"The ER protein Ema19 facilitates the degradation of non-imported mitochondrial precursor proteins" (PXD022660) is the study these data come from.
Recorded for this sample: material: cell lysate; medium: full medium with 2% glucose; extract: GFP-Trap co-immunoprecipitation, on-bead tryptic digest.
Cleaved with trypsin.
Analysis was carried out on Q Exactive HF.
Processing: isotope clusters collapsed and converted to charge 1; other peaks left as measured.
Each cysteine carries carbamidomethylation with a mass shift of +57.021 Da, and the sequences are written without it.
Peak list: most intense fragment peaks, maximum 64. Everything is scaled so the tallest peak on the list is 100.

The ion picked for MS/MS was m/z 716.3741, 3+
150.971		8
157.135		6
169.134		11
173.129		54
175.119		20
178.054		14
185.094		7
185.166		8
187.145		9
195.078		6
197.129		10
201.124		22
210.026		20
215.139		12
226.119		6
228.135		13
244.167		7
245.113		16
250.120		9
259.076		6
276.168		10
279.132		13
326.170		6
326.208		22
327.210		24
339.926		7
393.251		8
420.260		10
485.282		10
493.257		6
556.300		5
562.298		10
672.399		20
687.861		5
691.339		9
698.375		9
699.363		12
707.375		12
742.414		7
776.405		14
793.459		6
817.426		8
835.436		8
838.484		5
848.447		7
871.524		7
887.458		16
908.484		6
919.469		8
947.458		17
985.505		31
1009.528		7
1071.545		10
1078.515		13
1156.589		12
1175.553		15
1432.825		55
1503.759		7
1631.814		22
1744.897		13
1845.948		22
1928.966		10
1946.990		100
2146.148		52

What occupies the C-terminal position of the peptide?
Arginine (R).

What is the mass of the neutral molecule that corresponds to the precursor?
2146.100 Da = 3 × (m/z − 1.00728).

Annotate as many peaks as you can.
y1 +R 175.119 | y5 562.298 | y6 +E 691.339 | y8 +PV 887.458 | y10 +PS 1071.545 | y12^2 +RF 687.861 | y13 +E 1503.759 | y14 +Q 1631.814 | y15 +L 1744.897 | y16 +T 1845.948 | y17 +T 1946.990 | b2 +TV 201.124 | a2 173.129 | int. PVE 326.170

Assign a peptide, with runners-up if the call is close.
TVTTLQERFPSPVETQSAR
Estimated probability: 99%
Also possible: none in contention

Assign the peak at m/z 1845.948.
The peak at m/z 1845.948 comes from y16, that is, the last 16 residues (TLQERFPSPVETQSAR), charge 1+.

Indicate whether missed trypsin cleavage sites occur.
1 found, after R8.

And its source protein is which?
Myosin tail region-interacting protein MTI1 (BBC1, P47068, Saccharomyces cerevisiae), residues 978 to 996.

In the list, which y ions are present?
y1, y5, y6, y8, y10, y12, y13, y14, y15, y16 and y17.